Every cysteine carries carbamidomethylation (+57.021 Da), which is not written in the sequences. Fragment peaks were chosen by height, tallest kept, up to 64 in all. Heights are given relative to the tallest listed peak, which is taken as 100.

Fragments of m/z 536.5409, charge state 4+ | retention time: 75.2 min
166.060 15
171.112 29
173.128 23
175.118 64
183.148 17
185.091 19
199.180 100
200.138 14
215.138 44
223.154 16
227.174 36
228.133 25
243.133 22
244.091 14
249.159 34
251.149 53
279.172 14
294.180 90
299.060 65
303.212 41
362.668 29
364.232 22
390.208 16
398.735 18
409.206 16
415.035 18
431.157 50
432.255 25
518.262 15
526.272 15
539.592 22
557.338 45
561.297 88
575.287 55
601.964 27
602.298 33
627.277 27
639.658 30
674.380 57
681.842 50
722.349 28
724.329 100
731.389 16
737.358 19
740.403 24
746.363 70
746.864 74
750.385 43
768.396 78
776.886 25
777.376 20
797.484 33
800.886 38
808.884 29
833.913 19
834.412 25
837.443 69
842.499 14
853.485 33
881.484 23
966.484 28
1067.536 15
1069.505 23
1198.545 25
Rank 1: IILHLKDDQTEYIEEKR
Chance of being right: 99%
Mods: none | Molecular formula: C95H155N25O31 | Calculated mass: 2142.1321 Da | Bonds covered: 12 of 16 | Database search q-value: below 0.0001 | Neutral mass: 2142.134 Da | Order not shown by the fragments: K6-Q9
Explained peaks: 199.180: a2 | 561.297: y4 | 837.443: y6 | 175.118: y1 | 674.380: y5 | 303.212: y2 | 227.174: b2 | 602.298: y14+++ isotope | 639.658: y15+++ | 966.484: y7 | 601.964: y14+++ | 834.412: y13++ isotope | 432.255: y3 | 364.232: internal ILH | 777.376: y12++ | 833.913: y13++ | 1067.536: y8
Looks chimeric with: IEGRPGASLPSMDFK/3 at m/z 535.61, with 243.133: b2 | 294.180: y2 | 409.206: y3 | 627.277: y5 | 724.329: y6 | 768.396: b8 | 881.484: b9

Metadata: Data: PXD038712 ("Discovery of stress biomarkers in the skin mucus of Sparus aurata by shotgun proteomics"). Source organism: Sparus aurata. Protease: trypsin. Source instrument: Q Exactive.